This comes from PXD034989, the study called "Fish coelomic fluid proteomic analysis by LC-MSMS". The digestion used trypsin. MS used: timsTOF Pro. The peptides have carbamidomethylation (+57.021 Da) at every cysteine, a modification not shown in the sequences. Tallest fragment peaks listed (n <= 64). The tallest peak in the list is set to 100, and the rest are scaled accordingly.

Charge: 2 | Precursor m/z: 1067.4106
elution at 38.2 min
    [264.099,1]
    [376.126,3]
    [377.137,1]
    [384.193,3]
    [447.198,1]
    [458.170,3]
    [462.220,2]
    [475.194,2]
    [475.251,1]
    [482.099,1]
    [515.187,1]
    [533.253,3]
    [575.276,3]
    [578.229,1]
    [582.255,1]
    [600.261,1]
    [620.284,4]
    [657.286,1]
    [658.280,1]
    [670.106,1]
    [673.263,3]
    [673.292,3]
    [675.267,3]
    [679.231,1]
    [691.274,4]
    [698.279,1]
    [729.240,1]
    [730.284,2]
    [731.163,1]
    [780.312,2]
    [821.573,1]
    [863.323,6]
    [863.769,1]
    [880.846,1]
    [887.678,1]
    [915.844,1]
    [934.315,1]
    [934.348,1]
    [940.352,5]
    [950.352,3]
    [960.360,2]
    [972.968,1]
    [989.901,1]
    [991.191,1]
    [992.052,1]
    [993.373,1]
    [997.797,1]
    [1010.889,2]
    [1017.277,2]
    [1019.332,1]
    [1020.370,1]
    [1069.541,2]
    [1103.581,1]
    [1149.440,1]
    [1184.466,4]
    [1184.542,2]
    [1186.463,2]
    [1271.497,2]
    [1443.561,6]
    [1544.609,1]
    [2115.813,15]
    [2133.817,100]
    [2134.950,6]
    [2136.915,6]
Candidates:
  NTCVSEGDSPFCCSADEAK, secure
Molecular formula: C83H128N24O36S3; Monoisotopic mass: 2132.8085 Da; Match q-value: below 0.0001; Measured neutral mass: 2132.807 Da
Fragment ions:
ion	m/z
y4	462.22
y5	533.25
y6	620.28
y7	780.31
y8	940.35
y10	1184.47
y11	1271.50
y13	1443.56
b3	376.13
b4	475.19
b6	691.27
b8	863.32
b9	950.35
b4-NH3	458.17
b6-H2O	673.26
b7-H2O	730.28
a4	447.20
p	2133.82